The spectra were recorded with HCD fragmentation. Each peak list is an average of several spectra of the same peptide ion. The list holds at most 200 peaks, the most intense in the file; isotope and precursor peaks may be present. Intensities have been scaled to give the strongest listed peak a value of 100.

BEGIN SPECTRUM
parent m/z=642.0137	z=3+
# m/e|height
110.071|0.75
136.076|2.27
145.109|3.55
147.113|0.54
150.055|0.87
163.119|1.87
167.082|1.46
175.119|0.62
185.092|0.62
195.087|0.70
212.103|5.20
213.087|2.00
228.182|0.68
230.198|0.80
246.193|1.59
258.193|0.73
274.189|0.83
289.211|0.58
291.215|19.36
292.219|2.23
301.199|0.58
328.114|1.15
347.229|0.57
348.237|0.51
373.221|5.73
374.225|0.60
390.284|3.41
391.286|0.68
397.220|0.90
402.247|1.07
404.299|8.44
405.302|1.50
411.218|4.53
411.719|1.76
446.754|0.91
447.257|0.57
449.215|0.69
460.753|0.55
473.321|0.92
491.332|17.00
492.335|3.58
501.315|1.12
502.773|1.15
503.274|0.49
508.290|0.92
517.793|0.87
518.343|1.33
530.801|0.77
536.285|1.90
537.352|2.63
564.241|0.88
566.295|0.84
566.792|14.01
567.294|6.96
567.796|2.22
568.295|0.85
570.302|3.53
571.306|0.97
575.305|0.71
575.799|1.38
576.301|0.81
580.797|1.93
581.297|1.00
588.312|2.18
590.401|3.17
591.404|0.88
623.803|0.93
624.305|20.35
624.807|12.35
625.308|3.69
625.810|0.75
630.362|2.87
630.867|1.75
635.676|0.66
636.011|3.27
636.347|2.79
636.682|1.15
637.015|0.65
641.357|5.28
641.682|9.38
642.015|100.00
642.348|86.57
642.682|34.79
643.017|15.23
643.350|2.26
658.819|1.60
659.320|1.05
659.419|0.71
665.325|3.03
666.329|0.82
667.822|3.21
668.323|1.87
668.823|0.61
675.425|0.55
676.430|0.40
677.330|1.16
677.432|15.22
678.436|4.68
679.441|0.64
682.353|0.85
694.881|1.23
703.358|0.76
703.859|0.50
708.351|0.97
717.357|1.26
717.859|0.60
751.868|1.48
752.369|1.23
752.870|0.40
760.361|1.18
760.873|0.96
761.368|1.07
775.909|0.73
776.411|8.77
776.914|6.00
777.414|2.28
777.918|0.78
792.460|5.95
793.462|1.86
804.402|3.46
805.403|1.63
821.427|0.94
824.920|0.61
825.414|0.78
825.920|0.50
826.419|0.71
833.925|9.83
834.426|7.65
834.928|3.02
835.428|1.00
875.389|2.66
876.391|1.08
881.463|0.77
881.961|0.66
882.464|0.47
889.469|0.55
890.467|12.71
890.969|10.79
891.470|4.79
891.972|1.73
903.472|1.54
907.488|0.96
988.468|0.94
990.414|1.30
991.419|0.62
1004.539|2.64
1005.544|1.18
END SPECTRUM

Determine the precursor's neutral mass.
Take the m/z, subtract 1.00728, multiply what remains by 3, and you get 1923.019 Da.

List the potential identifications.
(+144.10)-IDYERVPDDSVSLK(+144.10)
Confidence in the match: very high
Next best: none

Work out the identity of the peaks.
[(136.076, "imm. Y"), (145.109, "cleaved tag"), (185.092, "internal-PD-28"), (213.087, "internal-PD"), (230.198, "a(1)"), (258.193, "b(1)"), (274.189, "y(1)-17"), (291.215, "y(1)"), (292.219, "y(1) isotope"), (328.114, "internal-PDD"), (373.221, "b(2)"), (374.225, "b(2) isotope"), (404.299, "y(2)"), (405.302, "y(2) isotope"), (411.218, "b(5)^2"), (411.719, "b(5)^2 isotope"), (449.215, "internal-YER"), (460.753, "b(6)^2"), (473.321, "y(3)-18"), (491.332, "y(3)"), (492.335, "y(3) isotope"), (502.773, "y(8)^2"), (503.274, "y(8)^2 isotope"), (508.290, "a(3)"), (536.285, "b(3)"), (564.241, "internal-DYER"), (566.792, "b(8)^2"), (567.294, "b(8)^2 isotope"), (567.796, "b(8)^2 2nd isotope"), (568.295, "b(8)^2 3rd isotope"), (590.401, "y(4)"), (591.404, "y(4) isotope"), (624.305, "b(9)^2"), (624.807, "b(9)^2 isotope"), (625.308, "b(9)^2 2nd isotope"), (625.810, "b(9)^2 3rd isotope"), (630.362, "y(10)^2"), (630.867, "y(10)^2 isotope"), (636.011, "prec-18^3"), (636.347, "prec-18^3 isotope"), (636.682, "prec-18^3 2nd isotope"), (637.015, "prec-18^3 3rd isotope"), (642.015, "prec^3"), (642.348, "prec^3 isotope"), (642.682, "prec^3 2nd isotope"), (643.017, "prec^3 3rd isotope"), (658.819, "b(10)-18^2"), (659.320, "b(10)-18^2 isotope"), (659.419, "y(5)-18"), (665.325, "b(4)"), (666.329, "b(4) isotope"), (667.822, "b(10)^2"), (668.323, "b(10)^2 isotope"), (668.823, "b(10)^2 2nd isotope"), (677.432, "y(5)"), (678.436, "y(5) isotope"), (679.441, "y(5) 2nd isotope"), (694.881, "y(11)^2"), (708.351, "b(11)-18^2"), (717.357, "b(11)^2"), (717.859, "b(11)^2 isotope"), (751.868, "b(12)-18^2"), (752.369, "b(12)-18^2 isotope"), (752.870, "b(12)-18^2 2nd isotope"), (760.873, "b(12)^2"), (761.368, "b(12)^2 isotope"), (776.411, "y(12)^2"), (776.914, "y(12)^2 isotope"), (777.414, "y(12)^2 2nd isotope"), (777.918, "y(12)^2 3rd isotope"), (792.460, "y(6)"), (793.462, "y(6) isotope"), (804.402, "b(5)-17"), (805.403, "b(5)-17 isotope"), (821.427, "b(5)"), (824.920, "y(13)-18^2"), (825.414, "y(13)-17^2"), (825.920, "y(13)-17^2 isotope"), (826.419, "y(13)-17^2 2nd isotope"), (833.925, "y(13)^2"), (834.426, "y(13)^2 isotope"), (834.928, "y(13)^2 2nd isotope"), (835.428, "y(13)^2 3rd isotope"), (889.469, "y(7)-18"), (890.467, "y(7)-17"), (891.470, "y(7)-17 isotope"), (903.472, "b(6)-17"), (907.488, "y(7)"), (1004.539, "y(8)"), (1005.544, "y(8) isotope")]

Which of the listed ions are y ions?
y1, y2, y3, y4, y5, y6, y7, y8, y10, y11, y12 and y13.

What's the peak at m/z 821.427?
m/z 821.427: b(5), the first 5 residues (IDYER), charge 1+.

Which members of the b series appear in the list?
b1, b2, b3, b4, b5, b6, b8, b9, b10, b11 and b12.